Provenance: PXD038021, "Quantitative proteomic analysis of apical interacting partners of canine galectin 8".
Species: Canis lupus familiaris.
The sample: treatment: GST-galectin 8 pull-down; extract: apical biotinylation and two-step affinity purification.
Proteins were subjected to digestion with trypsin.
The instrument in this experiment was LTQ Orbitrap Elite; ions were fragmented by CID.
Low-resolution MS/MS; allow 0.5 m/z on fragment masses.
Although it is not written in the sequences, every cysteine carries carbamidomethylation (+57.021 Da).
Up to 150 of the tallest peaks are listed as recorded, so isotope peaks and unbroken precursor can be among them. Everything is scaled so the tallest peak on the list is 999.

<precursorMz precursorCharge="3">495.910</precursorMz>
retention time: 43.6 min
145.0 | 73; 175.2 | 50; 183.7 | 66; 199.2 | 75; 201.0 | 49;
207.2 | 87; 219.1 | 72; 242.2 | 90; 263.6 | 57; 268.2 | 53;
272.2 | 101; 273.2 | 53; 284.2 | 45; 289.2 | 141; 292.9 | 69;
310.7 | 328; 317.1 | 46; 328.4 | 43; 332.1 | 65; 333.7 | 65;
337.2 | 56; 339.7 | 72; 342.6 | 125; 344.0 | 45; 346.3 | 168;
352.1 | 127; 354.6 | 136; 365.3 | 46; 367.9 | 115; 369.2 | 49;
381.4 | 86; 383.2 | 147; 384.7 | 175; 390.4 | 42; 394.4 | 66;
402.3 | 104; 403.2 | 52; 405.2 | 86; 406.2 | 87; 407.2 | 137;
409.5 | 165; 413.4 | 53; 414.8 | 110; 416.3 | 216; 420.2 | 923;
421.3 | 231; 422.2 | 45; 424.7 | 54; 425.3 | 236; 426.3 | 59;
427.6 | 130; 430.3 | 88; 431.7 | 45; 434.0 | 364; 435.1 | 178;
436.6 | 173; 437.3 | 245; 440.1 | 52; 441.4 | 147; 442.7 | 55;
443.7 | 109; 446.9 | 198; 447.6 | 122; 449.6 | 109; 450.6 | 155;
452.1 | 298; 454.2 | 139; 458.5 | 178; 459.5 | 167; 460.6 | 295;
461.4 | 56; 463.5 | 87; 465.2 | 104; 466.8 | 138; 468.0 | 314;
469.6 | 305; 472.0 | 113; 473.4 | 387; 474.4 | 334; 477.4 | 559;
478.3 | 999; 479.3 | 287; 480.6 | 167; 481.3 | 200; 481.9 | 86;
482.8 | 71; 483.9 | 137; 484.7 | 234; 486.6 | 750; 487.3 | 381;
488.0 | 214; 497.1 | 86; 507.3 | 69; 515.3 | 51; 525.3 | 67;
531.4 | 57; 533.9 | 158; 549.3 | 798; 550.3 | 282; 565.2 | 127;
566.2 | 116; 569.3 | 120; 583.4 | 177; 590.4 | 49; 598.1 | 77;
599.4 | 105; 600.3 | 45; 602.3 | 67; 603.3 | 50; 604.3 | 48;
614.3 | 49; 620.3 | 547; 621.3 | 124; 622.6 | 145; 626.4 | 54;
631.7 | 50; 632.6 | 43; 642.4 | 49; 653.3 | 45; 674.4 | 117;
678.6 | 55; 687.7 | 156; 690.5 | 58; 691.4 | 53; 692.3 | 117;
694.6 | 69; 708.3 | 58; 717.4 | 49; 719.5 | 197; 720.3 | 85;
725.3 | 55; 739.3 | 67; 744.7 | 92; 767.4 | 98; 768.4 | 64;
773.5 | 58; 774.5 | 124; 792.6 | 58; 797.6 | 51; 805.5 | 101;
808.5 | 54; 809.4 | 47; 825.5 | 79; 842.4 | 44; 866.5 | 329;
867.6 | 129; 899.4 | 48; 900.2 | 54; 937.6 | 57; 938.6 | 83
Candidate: IKFNESFAEMNR
Match confidence: 99%
Intensity explained: 27% | Backbone bonds with an ion: 8 of 11 | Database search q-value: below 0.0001 | Observed mass: 1484.708 Da | Order not shown by the fragments: I1-K2, F3-E5
Marked peaks: {"175.2": "y(1)", "242.2": "b(2)", "289.2": "y(2)", "310.7": "y(5)++", "402.3": "y(3)-H2O", "420.2": "y(3)", "421.3": "y(3) M+1", "427.6": "y(7)++", "434.0": "b(7)++", "469.6": "b(8)++", "533.9": "b(9)++", "549.3": "y(4)", "550.3": "y(4) M+1", "599.4": "b(10)++", "620.3": "y(5)", "621.3": "y(5) M+1", "719.5": "b(6)", "720.3": "b(6) M+1", "767.4": "y(6)", "768.4": "y(6) M+1", "866.5": "b(7)", "867.6": "b(7) M+1", "937.6": "b(8)"}